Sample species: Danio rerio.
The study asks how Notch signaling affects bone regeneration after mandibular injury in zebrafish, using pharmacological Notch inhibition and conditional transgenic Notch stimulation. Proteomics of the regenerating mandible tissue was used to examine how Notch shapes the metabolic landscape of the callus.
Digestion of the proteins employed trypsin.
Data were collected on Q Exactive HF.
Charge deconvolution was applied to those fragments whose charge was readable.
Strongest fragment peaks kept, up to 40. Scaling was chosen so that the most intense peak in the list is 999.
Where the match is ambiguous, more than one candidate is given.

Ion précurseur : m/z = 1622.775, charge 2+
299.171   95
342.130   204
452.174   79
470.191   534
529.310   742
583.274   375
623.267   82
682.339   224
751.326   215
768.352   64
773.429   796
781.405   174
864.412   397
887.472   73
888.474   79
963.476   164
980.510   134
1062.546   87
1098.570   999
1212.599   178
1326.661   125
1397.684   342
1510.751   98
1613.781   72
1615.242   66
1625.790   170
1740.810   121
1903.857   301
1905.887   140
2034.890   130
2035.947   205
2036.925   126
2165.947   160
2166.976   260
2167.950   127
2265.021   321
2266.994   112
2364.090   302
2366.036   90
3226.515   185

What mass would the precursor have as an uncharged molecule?
It is 3243.535 Da, since (m/z − 1.00728) × 2 gives that value.

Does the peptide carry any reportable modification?
Negative.

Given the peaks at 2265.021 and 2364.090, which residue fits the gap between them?
Observed difference: 99.069. Matching residue: valine (V). Residue mass: 99.068.

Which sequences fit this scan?
QGIPDEQIVVMMYDDIANNPNNPFPGSIR
Probability correct: 99%

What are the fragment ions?
b3 = 299.171, int. PDE = 342.130, y5 = 529.310, b6-NH3 = 623.267, int. PDEQIV = 682.339, b7-NH3 = 751.326, b7 = 768.352, y7 = 773.429, b8-NH3 = 864.412, y8 = 887.472, y8 M+1 = 888.474, b9-NH3 = 963.476, b9 = 980.510, b10-NH3 = 1062.546, y10 = 1098.570, y11 = 1212.599, y12 = 1326.661, y13 = 1397.684, y14 = 1510.751, parent-H2O^2+ = 1613.781, y15 = 1625.790, y16 = 1740.810, y17 = 1903.857, y18 = 2034.890, y19 = 2165.947, y20 = 2265.021, y21 = 2364.090

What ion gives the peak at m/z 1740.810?
The signal at m/z 1740.810 is annotated y16: the last 16 residues (DDIANNPNNPFPGSIR), charge 1+.

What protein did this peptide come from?
Legumain-like isoform X1 (LOC103911956, A0A8M6Z9F7), residues 51 to 79; the same sequence is also encoded elsewhere (other genes: 4).